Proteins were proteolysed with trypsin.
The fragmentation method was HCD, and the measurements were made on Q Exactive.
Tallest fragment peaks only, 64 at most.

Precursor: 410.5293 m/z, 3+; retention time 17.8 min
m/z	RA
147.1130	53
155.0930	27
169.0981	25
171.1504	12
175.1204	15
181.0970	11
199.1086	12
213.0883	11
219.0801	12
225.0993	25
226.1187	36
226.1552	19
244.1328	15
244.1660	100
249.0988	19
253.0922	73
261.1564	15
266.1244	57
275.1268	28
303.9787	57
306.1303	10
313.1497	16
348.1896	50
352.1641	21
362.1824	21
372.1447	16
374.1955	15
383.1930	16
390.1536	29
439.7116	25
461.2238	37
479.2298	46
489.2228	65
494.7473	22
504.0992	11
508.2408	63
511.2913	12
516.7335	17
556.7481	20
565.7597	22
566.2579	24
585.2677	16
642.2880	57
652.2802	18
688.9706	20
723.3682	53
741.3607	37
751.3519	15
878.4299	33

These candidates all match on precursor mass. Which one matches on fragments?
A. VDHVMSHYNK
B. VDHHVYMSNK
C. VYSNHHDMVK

B
The matched b and y ions number 8 for A, 13 for B and 2 for C.

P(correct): 99%
What each peak is: 147.1130 -> y1; 219.0801 -> internal MS; 225.0993 -> internal DH-CO; 244.1328 -> y2-NH3; 253.0922 -> internal DH; 261.1564 -> y2; 275.1268 -> internal HH; 348.1896 -> y3; 352.1641 -> b3; 362.1824 -> y6-H2O^2; 374.1955 -> internal HHV; 390.1536 -> internal DHH; 439.7116 -> y7^2; 461.2238 -> y4-H2O; 479.2298 -> y4; 489.2228 -> b4; 508.2408 -> y8^2; 556.7481 -> y9-H2O^2; 565.7597 -> y9^2; 566.2579 -> y9^2 iso1; 642.2880 -> y5; 741.3607 -> y6; 751.3519 -> b6; 878.4299 -> y7